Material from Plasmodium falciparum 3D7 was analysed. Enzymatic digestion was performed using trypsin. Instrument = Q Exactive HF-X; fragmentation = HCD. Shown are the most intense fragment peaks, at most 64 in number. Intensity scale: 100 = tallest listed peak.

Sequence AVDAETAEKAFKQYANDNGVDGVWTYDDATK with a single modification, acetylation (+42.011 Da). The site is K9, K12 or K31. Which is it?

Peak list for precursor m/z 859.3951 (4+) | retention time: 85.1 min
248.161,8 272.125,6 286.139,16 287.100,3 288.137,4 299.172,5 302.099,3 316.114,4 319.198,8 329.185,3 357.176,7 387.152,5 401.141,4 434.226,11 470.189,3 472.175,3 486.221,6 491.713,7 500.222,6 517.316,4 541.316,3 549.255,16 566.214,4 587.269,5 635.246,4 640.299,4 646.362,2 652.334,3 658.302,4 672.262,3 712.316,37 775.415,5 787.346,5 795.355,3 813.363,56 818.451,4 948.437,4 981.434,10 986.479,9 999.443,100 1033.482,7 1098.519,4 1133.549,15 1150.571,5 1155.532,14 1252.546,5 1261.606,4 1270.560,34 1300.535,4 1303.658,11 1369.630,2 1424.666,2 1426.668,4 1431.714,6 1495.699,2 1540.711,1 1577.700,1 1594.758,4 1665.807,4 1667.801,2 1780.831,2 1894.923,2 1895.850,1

The modification is assigned to K12: AVDAETAEKAFK[Acetyl]QYANDNGVDGVWTYDDATK. K12 fits b10 at 986.479 and b11 at 1133.549; the alternative, K9, fails to. Ion evidence (y6 at 712.316, y7 at 813.363 and y8 at 999.443) fits K12, not K31.

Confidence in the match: 90%
Fragment matches:
y2: 248.16
int(GVD): 272.13
b3: 286.14
int(DNG): 287.10
int(WT): 288.14
int(K[Acetyl]Q): 299.17
int(DDA): 302.10
int(DAE): 316.11
y3: 319.20
a4: 329.19
b4: 357.18
int(NDNG): 401.14
y4: 434.23
b5: 486.22
y8-17^2: 491.71
y8^2: 500.22
int(KAFK[Acetyl]): 517.32
y5: 549.26
b6: 587.27
b7-18: 640.30
b12^2: 652.33
b7: 658.30
y6: 712.32
b8: 787.35
y7-18: 795.36
y7: 813.36
y8-18: 981.43
b10: 986.48
y8: 999.44
b19^2: 1033.48
y9: 1098.52
b11: 1133.55
y10: 1155.53
y11-18: 1252.55
y11: 1270.56
b12: 1303.66
y12: 1369.63
y25^2: 1424.67
y13: 1426.67
b13: 1431.71
y14: 1540.71
b14: 1594.76
b15: 1665.81